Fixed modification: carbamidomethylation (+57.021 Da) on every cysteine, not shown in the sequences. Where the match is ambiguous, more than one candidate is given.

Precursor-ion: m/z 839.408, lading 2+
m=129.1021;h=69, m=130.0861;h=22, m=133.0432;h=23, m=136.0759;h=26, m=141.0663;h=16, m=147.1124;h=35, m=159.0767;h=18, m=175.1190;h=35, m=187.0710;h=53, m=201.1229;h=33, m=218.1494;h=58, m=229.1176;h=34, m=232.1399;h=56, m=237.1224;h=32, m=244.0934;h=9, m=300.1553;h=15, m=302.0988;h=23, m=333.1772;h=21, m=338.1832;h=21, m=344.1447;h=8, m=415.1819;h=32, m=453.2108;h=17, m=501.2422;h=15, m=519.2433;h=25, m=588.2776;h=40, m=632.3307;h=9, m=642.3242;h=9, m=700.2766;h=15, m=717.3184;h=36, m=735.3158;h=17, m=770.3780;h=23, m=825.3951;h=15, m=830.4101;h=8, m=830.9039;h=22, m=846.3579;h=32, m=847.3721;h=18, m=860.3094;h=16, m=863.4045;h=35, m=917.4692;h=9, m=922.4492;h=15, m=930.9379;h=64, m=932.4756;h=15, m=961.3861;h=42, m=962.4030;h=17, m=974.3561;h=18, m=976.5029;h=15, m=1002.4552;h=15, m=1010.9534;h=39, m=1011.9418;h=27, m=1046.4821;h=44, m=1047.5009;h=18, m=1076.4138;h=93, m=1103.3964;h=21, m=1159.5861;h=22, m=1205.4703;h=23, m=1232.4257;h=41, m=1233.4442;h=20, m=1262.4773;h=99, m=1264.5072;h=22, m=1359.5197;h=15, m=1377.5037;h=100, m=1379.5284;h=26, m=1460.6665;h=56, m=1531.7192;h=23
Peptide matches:
1. REEQVQFELGEDAK, probability 99%
Modifications: none | Molecular formula: C71H112N20O27 | Bonds covered: 7 of 13 | Measured neutral mass: 1676.801 Da | Residues whose order the peaks leave open: R1-V5, F7-E8, G10-E11
Peak labels: 147.1124 is y(1); 218.1494 is y(2); 333.1772 is y(3); 519.2433 is y(5); 632.3307 is y(6); 642.3242 is b(5); 770.3780 is b(6); 1046.4821 is b(8); 1159.5861 is b(9); 1460.6665 is b(12); 1531.7192 is b(13); 129.1021 is y(1)-H2O; 130.0861 is y(1)-NH3; 201.1229 is y(2)-NH3; 830.4101 is prec-H2O++; 830.9039 is prec-NH3++; 300.1553 is int. ELG; 302.0988 is int. GED; 415.1819 is int. LGED

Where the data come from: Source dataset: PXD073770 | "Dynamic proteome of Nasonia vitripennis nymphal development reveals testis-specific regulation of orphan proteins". The analysed material came from Nasonia vitripennis. Cleavage enzyme: trypsin. Note that the instrument was Q Exactive HF.